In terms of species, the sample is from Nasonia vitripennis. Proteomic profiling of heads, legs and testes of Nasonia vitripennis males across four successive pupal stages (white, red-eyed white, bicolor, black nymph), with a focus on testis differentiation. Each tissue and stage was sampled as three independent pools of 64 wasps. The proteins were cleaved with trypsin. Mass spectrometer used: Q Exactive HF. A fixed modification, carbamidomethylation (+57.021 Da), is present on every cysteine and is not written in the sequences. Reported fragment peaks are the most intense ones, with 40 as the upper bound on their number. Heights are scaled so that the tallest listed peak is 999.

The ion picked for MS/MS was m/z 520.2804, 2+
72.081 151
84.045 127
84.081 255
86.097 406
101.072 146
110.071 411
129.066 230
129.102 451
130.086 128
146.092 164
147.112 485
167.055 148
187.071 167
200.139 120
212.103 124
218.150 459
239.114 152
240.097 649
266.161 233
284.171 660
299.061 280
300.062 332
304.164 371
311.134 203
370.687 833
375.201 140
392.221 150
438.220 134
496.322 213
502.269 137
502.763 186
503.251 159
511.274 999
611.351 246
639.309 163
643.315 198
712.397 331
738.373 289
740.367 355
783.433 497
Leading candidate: QQATDLVHK
Conf.: 99%
Other possibilities: none
Modified residues: none
Error: +0.4 ppm
Explained intensity: 63%
Backbone bonds with an ion: 6 of 8
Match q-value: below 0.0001
Protein's organism: Nasonia vitripennis
Measured neutral mass: 1038.546 Da
Labelled peaks: 72.081 (imm V), 84.045 (imm Q-NH3), 84.081 (imm K-NH3), 86.097 (imm L/I), 101.072 (a1), 110.071 (imm H), 129.102 (y1-H2O), 130.086 (y1-NH3), 147.112 (y1), 239.114 (b2-H2O), 240.097 (b2-NH3), 266.161 (y2-H2O), 284.171 (y2), 311.134 (b3-NH3), 392.221 (y7++), 438.220 (b8-H2O++), 496.322 (y4), 511.274 (precursor-H2O++), 611.351 (y5), 639.309 (b6-H2O), 712.397 (y6), 738.373 (b7-H2O), 783.433 (y7)